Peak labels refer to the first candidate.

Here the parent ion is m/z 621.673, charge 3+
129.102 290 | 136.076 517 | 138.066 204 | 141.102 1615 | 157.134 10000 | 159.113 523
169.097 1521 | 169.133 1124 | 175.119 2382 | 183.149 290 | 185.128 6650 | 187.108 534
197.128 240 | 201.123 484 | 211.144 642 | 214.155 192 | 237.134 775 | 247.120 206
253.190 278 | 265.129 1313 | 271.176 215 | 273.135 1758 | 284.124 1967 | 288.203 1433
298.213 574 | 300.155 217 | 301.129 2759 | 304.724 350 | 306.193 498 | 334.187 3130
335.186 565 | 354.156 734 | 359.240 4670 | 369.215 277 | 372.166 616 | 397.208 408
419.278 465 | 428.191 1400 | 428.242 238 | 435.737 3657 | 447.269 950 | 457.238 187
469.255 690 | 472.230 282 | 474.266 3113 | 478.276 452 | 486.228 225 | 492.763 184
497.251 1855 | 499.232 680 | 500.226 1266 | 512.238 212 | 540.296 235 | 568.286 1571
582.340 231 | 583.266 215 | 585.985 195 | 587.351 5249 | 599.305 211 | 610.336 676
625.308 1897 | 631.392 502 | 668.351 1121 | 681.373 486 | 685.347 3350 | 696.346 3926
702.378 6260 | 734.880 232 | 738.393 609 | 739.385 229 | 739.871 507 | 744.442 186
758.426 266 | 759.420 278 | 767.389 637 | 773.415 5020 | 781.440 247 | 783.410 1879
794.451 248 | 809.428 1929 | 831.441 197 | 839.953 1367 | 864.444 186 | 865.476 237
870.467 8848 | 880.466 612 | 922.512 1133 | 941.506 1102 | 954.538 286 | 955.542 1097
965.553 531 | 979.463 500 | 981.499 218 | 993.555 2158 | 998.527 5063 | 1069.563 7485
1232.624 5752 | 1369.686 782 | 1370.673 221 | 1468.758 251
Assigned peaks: y1+ = 175.12 | y2+ = 288.20 | y3+ = 359.24 | y4+ = 474.27 | y5+ = 587.35 | y6+ = 702.38 | y7+ = 773.42 | y8+ = 870.47 | y8++ = 435.74 | y9+ = 941.51 | y10+ = 998.53 | y11+ = 1069.56 | y12+ = 1232.62 | y13+ = 1369.69 | y13++ = 685.35 | y14+ = 1468.76 | y14++ = 734.88 | y15++ = 783.41 | y16++ = 839.95 | b2+ = 185.13 | b3+ = 298.21 | b6+ = 631.39 | b7+ = 794.45 | b9+ = 922.51 | b10+ = 993.56 | y2-NH3+ = 271.18 | y4-NH3+ = 457.24 | y10-NH3+ = 981.50 | y16-NH3++ = 831.44 | a2+ = 157.13 | a10+ = 965.55 | internal AP-CO = 141.10 | internal AP = 169.10 | internal PV-CO = 169.13 | internal IP-CO = 183.15 | internal PV = 197.13 | internal IP = 211.14 | internal VH = 237.13 | internal HY-CO = 273.14 | internal PAD = 284.12 | internal ADI = 300.16 | internal HY = 301.13 | internal PVH = 334.19 | internal HYA = 372.17 | internal PADI = 397.21 | internal IPVH = 447.27 | internal PVHY = 497.25 | internal PADIN[Deamidated] = 512.24 | internal PVHYA = 568.29 | internal PVHYAG = 625.31 | immonium Y = 136.08
Peptide candidates:
  AIIPVHYAGAPADIN[Deamidated]AIR | 90%
Elemental formula: C85H135N23O24
Calculated mass: 1862.0050 Da
Cleavages seen: 16 of 17
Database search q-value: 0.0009
Precursor neutral mass: 1861.997 Da

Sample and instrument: Protease for the digest: trypsin. Fragmentation: HCD; instrument: Q Exactive.